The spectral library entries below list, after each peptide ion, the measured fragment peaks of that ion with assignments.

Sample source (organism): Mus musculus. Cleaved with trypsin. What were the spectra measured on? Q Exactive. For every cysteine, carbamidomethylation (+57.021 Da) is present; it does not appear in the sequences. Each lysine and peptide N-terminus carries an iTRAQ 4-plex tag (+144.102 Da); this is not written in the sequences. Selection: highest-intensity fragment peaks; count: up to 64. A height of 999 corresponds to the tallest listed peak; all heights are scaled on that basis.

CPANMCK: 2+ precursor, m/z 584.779
1025.448 = 999
291.215 = 784 [y1]
404.299 = 677
145.108 = 609 [tag ion]
175.119 = 478
864.419 = 411 [y6]
1024.438 = 375
277.145 = 357 [a1]
1023.548 = 331
126.055 = 308
110.071 = 271
451.246 = 259 [y2]
305.140 = 251 [b1]
138.055 = 246
968.427 = 205
764.354 = 193
707.349 = 178
659.329 = 175
404.225 = 164
696.329 = 163 [y4]
808.400 = 162
375.144 = 160
952.510 = 159
374.216 = 138
582.288 = 138 [y3]
767.366 = 135 [y5]
158.092 = 133
216.146 = 130
794.439 = 123
303.179 = 122
606.302 = 121
202.130 = 114
505.255 = 110
283.140 = 108 [int. PAN]
647.292 = 108
981.425 = 108
204.087 = 104
174.135 = 99
188.151 = 96
362.160 = 94
865.406 = 92
163.118 = 92
228.182 = 92
665.302 = 89
318.123 = 88
392.172 = 87
259.152 = 86
334.166 = 86
1007.424 = 85
519.251 = 83
629.285 = 82
133.043 = 82 [Imm-C(cam)]
563.266 = 79
346.220 = 77
519.324 = 74
255.145 = 72
348.236 = 70
461.247 = 66
634.280 = 65
145.114 = 65
445.196 = 65
112.087 = 63
136.076 = 63
443.237 = 60
Confidence: very strong